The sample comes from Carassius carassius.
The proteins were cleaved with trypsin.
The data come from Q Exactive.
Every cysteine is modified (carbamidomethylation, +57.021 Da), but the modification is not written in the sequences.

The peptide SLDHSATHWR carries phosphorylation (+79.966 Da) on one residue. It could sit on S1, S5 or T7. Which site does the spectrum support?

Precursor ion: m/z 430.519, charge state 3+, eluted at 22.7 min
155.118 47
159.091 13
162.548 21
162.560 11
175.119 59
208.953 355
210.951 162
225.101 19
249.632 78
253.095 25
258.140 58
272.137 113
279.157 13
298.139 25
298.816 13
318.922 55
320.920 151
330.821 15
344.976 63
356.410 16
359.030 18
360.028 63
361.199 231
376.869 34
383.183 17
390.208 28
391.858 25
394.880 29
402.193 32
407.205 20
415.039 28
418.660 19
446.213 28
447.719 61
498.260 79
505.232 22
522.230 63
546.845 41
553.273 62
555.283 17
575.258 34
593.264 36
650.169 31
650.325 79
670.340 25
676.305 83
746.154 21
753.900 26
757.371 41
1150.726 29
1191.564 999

The site that agrees with y(7)(2+) at 447.719, y(8)(2+) at 505.232 and y(6) at 757.371 is S1 and not S5. Checked against y(7)(2+) at 447.719, y(5) at 670.340 and y(6) at 757.371: S1 fits, no fit for T7. Site assignment: S1 (S(ph)LDHSATHWR).

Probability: 99%
Fragment ions:
159.091  immonium W
175.119  y(1)
249.632  y(3)(2+)
253.095  a(2)
298.139  b(3)-98
298.816  y(7)(3+)
361.199  y(2)
447.719  y(7)(2+)
498.260  y(3)
505.232  y(8)(2+)
522.230  b(5)-98
593.264  b(6)-98
670.340  y(5)
757.371  y(6)